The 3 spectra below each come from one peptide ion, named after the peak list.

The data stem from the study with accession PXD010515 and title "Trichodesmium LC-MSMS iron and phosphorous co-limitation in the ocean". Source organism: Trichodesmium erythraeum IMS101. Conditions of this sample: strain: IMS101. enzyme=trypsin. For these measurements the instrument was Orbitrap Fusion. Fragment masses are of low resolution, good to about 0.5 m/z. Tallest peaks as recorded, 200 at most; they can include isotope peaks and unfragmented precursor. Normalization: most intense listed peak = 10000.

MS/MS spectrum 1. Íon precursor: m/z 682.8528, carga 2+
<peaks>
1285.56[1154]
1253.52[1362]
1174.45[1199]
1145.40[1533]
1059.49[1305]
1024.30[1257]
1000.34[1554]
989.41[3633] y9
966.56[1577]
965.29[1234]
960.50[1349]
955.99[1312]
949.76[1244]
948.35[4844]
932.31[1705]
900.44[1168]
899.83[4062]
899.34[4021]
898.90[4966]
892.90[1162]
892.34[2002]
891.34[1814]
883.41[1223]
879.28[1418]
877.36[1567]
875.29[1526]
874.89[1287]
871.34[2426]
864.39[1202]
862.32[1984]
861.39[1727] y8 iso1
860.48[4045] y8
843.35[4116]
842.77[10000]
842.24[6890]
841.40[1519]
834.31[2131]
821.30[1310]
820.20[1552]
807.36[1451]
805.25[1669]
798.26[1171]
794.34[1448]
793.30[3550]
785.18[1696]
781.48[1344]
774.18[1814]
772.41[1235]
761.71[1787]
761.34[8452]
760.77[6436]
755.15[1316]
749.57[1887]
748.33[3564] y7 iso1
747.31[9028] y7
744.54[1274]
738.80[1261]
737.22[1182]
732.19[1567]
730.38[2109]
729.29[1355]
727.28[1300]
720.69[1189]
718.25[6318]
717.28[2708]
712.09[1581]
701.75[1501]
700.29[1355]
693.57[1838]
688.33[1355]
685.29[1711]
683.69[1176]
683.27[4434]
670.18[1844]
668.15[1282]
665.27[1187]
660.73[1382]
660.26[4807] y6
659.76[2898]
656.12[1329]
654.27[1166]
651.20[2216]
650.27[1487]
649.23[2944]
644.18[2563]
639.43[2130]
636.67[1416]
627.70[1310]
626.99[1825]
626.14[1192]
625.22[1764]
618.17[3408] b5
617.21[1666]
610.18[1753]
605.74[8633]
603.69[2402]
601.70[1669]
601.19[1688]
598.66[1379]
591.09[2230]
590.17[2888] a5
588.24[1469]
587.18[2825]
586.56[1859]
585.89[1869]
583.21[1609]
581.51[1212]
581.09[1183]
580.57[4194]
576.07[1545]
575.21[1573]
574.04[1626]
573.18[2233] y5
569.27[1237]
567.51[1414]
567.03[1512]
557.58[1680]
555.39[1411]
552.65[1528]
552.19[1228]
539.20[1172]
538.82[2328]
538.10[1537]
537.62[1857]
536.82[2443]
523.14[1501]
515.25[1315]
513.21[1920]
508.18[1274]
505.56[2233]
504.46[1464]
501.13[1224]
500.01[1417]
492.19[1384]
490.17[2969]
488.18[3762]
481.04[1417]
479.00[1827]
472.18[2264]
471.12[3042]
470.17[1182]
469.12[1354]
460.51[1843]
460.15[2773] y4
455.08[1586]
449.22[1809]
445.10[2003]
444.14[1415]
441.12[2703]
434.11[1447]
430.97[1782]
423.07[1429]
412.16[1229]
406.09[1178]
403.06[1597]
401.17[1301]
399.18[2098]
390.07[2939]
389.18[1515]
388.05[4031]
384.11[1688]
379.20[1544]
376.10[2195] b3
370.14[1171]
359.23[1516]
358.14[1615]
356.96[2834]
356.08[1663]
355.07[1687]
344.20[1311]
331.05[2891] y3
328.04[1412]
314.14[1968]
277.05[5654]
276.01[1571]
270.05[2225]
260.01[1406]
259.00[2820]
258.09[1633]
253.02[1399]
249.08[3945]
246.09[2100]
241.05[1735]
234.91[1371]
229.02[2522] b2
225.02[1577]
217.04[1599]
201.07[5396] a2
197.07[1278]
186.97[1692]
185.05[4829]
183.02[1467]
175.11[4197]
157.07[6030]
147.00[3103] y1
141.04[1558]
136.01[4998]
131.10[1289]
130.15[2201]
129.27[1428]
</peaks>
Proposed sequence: VEM(+15.99)ELSSIEAIK, confident, 99%

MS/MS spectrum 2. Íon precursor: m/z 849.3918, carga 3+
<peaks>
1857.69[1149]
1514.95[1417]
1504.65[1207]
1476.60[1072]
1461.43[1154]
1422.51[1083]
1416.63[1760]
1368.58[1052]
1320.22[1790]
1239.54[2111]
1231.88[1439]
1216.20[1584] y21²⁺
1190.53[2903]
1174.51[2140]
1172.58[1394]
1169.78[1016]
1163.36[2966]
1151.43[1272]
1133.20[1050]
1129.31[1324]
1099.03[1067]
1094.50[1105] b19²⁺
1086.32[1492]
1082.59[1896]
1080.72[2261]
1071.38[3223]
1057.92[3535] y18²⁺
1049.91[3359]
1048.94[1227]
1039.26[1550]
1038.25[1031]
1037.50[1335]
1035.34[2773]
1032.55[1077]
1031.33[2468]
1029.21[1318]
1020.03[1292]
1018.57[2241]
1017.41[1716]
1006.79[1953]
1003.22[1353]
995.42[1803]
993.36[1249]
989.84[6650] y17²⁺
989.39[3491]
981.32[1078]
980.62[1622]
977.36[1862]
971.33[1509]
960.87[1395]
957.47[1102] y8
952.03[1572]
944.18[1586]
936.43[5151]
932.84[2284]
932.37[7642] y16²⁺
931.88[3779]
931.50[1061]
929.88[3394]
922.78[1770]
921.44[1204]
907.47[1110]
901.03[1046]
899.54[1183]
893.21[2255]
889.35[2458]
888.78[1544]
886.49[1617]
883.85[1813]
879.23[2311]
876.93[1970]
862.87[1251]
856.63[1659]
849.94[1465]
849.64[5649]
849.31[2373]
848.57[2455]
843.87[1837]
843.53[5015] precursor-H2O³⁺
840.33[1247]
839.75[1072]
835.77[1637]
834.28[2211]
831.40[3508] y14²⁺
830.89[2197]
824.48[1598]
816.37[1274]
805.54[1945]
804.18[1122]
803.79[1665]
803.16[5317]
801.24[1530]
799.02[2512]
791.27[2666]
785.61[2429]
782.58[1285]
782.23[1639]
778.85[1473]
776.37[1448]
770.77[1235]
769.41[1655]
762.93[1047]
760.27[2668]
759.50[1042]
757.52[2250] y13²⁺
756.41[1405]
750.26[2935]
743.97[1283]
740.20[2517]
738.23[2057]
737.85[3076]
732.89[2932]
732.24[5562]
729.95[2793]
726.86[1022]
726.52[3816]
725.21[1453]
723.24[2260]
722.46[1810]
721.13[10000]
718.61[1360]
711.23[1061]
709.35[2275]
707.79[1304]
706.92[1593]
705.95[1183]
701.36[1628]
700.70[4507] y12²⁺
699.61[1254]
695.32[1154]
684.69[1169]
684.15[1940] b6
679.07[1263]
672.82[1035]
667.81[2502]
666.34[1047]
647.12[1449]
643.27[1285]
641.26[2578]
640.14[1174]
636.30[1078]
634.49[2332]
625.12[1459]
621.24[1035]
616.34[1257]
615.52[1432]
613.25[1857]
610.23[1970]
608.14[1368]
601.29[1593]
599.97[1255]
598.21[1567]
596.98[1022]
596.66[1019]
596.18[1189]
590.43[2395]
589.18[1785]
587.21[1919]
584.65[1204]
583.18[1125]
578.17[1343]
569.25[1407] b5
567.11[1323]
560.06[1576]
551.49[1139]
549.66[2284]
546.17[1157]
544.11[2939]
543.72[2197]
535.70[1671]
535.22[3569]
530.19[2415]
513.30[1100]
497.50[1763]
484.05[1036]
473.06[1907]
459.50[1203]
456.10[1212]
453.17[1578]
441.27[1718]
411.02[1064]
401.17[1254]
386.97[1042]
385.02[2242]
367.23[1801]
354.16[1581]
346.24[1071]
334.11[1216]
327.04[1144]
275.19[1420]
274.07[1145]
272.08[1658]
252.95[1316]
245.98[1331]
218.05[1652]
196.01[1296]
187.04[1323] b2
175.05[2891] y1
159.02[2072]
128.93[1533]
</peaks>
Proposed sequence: DAMNHDSDFIAQDEREEAILAR, confident, 99%

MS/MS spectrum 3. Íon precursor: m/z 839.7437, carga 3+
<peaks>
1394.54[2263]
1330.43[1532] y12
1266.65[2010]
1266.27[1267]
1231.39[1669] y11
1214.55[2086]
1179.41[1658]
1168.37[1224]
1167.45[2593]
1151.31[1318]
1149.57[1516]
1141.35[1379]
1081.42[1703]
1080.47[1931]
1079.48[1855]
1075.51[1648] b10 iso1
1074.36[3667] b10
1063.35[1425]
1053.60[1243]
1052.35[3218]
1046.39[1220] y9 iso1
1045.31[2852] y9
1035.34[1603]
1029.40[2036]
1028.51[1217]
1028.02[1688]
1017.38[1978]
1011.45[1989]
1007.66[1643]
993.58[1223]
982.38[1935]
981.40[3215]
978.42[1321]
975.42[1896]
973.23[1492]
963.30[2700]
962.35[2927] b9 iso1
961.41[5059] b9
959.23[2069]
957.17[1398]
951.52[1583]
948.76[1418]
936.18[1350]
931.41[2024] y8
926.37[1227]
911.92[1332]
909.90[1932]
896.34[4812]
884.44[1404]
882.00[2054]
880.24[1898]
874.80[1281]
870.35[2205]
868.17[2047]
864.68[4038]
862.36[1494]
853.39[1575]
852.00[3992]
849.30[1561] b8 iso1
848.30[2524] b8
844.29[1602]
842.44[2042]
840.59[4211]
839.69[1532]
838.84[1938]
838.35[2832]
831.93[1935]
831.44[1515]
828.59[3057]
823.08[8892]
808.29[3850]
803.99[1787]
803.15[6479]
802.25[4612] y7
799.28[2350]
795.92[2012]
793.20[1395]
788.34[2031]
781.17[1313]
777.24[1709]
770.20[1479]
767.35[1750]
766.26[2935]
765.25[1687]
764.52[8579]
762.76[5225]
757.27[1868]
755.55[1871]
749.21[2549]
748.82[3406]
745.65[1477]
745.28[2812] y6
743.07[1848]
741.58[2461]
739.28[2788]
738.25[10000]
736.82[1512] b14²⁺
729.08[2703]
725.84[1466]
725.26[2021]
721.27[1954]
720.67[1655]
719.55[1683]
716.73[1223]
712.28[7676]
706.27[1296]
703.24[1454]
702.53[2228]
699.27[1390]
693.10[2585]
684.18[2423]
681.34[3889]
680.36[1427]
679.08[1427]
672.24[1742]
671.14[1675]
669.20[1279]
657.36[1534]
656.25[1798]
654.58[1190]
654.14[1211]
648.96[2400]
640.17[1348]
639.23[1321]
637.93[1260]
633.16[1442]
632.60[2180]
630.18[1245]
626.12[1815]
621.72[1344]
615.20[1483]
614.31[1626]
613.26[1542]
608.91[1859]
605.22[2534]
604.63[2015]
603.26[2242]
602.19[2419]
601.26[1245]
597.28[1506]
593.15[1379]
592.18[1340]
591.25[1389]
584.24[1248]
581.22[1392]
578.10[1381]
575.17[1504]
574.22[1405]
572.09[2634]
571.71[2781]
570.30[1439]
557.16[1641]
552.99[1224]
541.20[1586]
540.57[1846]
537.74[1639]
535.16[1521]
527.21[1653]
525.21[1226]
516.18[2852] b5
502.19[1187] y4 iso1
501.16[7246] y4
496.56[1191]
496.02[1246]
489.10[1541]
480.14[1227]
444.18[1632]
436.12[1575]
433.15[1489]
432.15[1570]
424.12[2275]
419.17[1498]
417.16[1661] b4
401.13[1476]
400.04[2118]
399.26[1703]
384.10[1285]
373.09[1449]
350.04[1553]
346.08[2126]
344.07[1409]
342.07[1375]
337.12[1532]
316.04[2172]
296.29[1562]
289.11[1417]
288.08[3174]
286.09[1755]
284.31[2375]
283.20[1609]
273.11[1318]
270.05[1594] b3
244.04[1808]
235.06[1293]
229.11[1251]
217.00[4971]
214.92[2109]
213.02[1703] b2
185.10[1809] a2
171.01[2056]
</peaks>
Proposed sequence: VLGM(+15.99)VDGC(+57.02)LLIVDANEGPM(+15.99)PQTR, fairly confident, 90%